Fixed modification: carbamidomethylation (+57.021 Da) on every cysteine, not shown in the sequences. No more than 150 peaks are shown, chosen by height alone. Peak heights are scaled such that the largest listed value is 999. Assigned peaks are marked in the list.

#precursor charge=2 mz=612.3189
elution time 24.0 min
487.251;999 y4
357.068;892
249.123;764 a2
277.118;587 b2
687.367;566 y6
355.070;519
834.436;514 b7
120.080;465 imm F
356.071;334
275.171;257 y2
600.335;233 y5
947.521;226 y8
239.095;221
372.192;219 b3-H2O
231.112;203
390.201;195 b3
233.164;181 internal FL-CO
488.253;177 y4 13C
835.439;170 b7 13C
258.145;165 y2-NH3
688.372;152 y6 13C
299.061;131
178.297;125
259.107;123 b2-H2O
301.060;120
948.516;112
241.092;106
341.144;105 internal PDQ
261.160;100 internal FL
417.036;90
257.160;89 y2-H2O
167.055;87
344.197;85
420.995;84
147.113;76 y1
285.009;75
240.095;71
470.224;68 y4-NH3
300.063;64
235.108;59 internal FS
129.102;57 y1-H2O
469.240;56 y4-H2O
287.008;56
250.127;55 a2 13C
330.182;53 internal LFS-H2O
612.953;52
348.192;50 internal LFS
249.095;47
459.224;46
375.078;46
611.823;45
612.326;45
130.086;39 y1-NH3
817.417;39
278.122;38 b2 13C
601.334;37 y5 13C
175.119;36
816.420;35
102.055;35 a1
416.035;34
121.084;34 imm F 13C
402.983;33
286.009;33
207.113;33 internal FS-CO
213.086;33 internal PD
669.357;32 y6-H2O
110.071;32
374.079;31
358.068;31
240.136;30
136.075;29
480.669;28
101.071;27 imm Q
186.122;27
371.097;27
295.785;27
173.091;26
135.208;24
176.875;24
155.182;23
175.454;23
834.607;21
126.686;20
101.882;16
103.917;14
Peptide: EFLFSLPDQK
Estimated probability: 0.99
Mods: none
Elemental formula: C58H86N12O17
Precursor mass error: -0.1 ppm
Intensity explained: 62%
Backbone bonds with an ion: 8 of 9
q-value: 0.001
Precursor neutral mass: 1222.623 Da

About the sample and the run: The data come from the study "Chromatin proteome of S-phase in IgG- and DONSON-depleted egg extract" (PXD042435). The sample was obtained from Xenopus laevis. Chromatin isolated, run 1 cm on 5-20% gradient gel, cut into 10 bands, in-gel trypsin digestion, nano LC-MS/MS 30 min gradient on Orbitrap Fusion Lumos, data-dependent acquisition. Sample details: material: egg extract replicating chromatin; fraction: band 04. The proteins were cleaved with trypsin. The measurements were made on Orbitrap Fusion Lumos.